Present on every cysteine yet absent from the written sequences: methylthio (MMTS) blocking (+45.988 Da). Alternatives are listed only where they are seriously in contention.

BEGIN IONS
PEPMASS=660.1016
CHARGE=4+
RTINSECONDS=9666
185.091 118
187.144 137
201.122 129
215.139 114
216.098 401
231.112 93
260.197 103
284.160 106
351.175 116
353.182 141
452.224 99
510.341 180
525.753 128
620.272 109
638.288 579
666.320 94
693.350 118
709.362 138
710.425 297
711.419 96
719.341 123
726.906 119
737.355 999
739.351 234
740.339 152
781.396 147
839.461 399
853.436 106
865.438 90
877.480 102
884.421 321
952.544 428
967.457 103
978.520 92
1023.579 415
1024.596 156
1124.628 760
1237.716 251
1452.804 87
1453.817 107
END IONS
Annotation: 187.14 (y3^2), 201.12 (TV internal), 215.14 (IT internal), 216.10 (SQ internal), 260.20 (y2), 351.18 (b4), 452.22 (b5), 510.34 (y4), 620.27 (b7-H2O), 638.29 (b7), 709.36 (a8), 710.43 (y6), 719.34 (b8-H2O), 726.91 (y13^2), 737.36 (b8), 839.46 (y7), 877.48 (y16^2), 884.42 (b9), 952.54 (y8), 967.46 (b10-H2O), 1023.58 (y9), 1124.63 (y10), 1237.72 (y11), 1452.80 (y13), 1453.82 (y13+i)
Peptide candidates:
1. AAAHTADVFTTVSQITALEAEHLLK (confidence 0.99)
Mods: none
Formula: C117H189N31O38
Mass error: -1.4 ppm
Share of listed intensity explained: 78%
Species: Saccharomyces cerevisiae
Measured neutral mass: 2636.377 Da
Residues the ladder does not order: A1-H4, A6-D7, T10-V12, S13-Q14, A20-E21, L24-K25

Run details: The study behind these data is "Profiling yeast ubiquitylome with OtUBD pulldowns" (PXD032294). Organism(s): Saccharomyces cerevisiae. Recorded for this sample: material: whole cell lysate, affinity pulldown eluate; medium: YPD; time: mid-exponential phase. The proteins were cleaved with trypsin. The data come from Q Exactive.